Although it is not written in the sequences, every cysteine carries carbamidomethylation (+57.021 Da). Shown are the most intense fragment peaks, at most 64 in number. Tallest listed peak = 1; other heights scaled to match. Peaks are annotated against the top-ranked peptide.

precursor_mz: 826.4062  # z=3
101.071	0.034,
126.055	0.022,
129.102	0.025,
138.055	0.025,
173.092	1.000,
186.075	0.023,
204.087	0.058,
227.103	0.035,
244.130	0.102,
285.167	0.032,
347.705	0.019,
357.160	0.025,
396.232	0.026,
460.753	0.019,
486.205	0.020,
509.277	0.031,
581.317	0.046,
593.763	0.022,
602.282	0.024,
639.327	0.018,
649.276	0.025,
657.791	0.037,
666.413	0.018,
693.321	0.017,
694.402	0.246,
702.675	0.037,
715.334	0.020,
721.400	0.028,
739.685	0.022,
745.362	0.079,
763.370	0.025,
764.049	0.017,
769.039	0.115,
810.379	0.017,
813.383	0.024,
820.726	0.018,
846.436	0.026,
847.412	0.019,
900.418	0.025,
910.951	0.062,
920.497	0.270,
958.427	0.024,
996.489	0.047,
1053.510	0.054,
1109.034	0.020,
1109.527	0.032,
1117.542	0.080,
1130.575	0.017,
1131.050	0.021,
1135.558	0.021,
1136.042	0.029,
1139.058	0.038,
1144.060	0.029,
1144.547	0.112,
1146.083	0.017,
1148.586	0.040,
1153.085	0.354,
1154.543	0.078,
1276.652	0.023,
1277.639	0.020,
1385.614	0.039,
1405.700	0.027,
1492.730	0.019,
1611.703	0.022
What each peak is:
* 173.092 = y2 +PG
* 244.130 = y3 +A
* 285.167 = b3 +GAR
* 581.317 = b6 +PQA
* 694.402 = b7 +L
* 347.705 = b7++
* 396.232 = b8++ +P
* 920.497 = b9 +E
* 460.753 = b9++
* 509.277 = b10++ +P
* 1148.586 = b11 +M
* 1276.652 = b12 +Q
* 1405.700 = b13 +E
* 1492.730 = b14 +S
* 846.436 = b16++ +KA
* 910.951 = b17++ +E
* 996.489 = b19++ +GN
* 1053.510 = b20++ +N
* 1117.542 = b21++ +Q
* 1130.575 = b11-H2O
* 1109.034 = b21-NH3++
* 1144.060 = b22-H2O++
* 1144.547 = b22-NH3++
* 101.071 = a2
* 820.726 = precursor-NH3+++
* 227.103 = internal PE
* 357.160 = internal PMQ
* 486.205 = internal EPMQ
* 1109.527 = b21-NH3++ iso1
Possible sequences:
#1 GARPQALPEPMQESKAEGNNQAPG	very strong
Elemental formula: C102H165N33O37S
Error: +8.2 ppm
Bonds covered: 16 of 23
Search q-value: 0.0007
Source protein: Chromogranin-A (CHGA, P10645)
Position in protein: 148-171
Species: Homo sapiens
Residues the ladder does not order: G1-R3, P4-A6, K15-A16, G18-N19, P23-G24

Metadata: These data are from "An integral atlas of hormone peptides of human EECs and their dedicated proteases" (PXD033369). Taxon: Homo sapiens. Lysates: urea lysis, methanol/chloroform peptide extraction; supernatants acidified. Reduction/alkylation, Oasis HLB SPE. Nano-LC C18 (Poroshell 50 cm), 95 min gradient, Orbitrap Exploris 480 DDA, stepped HCD. Sample conditions: genotype: wild type. These peptides were analyzed without prior protease digestion. Note that the instrument was Orbitrap Exploris 480.